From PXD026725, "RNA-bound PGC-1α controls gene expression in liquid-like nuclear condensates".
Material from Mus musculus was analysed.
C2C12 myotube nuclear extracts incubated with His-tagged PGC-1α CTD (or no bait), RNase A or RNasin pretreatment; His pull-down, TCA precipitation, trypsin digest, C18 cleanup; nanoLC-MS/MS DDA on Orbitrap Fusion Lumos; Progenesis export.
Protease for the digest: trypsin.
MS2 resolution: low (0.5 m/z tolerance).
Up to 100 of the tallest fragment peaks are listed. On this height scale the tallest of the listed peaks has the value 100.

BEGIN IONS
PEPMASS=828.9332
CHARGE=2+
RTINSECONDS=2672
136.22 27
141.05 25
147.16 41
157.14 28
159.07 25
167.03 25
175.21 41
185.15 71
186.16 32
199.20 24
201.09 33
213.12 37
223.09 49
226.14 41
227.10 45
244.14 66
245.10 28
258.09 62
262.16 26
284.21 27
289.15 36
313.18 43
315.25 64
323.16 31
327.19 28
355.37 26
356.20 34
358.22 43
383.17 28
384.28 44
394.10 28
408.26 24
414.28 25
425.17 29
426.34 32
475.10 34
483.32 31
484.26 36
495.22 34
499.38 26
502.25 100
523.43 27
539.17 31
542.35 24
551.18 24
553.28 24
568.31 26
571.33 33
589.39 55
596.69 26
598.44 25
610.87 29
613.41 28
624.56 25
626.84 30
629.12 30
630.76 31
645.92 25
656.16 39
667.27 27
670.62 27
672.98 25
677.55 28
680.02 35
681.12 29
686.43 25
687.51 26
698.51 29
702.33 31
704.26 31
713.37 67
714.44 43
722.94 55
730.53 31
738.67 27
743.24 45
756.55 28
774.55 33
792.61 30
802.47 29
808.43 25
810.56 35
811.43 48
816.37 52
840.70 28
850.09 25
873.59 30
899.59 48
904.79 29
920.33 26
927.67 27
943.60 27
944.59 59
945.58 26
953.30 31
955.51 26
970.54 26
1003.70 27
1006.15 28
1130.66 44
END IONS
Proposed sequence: LVNEAWKNLSPEEK (confidence 99%)
PTMs: none
Matched intensity: 22%
Bond coverage: 9 of 13
Protein match: Transcription factor A, mitochondrial (Tfam, P40630)
Stretches of unproven order: L1-V2, E4-A5, P11-E13
Peaks accounted for: 147.16 (y1), 159.07 (W immonium), 185.15 (a2), 213.12 (b2), 327.19 (b3), 499.38 (a5), 502.25 (y4), 589.39 (y5), 702.33 (y6), 713.37 (b6), 722.94 (y12^2), 816.37 (y7), 944.59 (y8), 945.58 (y8 M+1), 955.51 (b8), 1130.66 (y9)